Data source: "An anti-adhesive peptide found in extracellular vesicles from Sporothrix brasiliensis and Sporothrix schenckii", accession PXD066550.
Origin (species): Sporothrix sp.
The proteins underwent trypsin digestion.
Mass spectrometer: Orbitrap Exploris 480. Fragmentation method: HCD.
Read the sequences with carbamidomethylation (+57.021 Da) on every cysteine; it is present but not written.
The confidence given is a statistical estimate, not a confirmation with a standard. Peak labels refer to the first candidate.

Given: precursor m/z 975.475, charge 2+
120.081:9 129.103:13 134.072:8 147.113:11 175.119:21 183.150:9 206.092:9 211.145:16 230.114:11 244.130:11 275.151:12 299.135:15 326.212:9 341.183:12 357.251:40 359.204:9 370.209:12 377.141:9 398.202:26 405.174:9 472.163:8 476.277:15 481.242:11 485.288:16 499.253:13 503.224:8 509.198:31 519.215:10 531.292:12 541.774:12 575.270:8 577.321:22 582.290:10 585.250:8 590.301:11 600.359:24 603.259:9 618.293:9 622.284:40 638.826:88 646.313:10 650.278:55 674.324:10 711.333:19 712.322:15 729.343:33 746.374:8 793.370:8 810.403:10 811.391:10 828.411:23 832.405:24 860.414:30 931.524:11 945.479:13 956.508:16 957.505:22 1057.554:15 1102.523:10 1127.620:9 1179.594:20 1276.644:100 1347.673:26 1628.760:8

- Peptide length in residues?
  18 amino acid residues.

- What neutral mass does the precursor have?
  In daltons, 1948.935, from (m/z − 1.00728) × 2.

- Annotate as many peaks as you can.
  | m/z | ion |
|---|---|
| 175.119 | y1 |
| 531.292 | y5 |
| 646.313 | y6 |
| 832.405 | y7 |
| 945.479 | y8 |
| 541.774 | y9(2+) |
| 1179.594 | y10 |
| 590.301 | y10(2+) |
| 1276.644 | y11 |
| 638.826 | y11(2+) |
| 1347.673 | y12 |
| 603.259 | b6 |
| 472.163 | b5-H2O |
| 585.250 | b6-H2O |
| 575.270 | a6 |

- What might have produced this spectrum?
  ESDTGLAPPHLWDVAADR, near certain

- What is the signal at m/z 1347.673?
  The ion y12 accounts for m/z 1347.673: the last 12 residues (APPHLWDVAADR), charge 1+.